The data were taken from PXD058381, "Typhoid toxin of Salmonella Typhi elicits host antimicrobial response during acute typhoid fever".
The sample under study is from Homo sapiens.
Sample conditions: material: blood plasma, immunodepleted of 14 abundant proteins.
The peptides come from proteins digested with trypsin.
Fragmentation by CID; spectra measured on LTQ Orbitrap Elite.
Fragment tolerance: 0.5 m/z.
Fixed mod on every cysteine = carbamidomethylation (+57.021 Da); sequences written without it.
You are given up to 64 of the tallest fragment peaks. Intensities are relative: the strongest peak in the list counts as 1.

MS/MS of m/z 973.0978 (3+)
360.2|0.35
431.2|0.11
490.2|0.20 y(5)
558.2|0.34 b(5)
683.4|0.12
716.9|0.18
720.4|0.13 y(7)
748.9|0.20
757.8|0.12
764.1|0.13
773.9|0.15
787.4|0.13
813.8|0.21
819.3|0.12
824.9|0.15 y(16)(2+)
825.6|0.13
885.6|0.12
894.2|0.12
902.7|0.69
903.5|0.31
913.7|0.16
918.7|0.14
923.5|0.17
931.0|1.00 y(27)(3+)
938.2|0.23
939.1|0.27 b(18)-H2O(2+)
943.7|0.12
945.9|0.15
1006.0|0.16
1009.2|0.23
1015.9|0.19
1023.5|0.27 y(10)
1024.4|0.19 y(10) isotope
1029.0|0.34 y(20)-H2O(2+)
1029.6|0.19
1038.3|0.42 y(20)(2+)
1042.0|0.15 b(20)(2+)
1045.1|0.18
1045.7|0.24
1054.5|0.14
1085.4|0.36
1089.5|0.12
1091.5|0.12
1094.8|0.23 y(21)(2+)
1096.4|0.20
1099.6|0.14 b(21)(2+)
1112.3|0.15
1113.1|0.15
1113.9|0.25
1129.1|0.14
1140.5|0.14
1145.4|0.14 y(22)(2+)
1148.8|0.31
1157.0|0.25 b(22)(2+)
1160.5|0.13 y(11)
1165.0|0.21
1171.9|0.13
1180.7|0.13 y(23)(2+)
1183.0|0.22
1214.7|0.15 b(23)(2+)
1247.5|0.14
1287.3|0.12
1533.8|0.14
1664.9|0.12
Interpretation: [+27.9949]-VPFDAATLHTSTAM[+15.9949]AAQHGMDDDGTGQK
Confidence: very low
Close rivals: none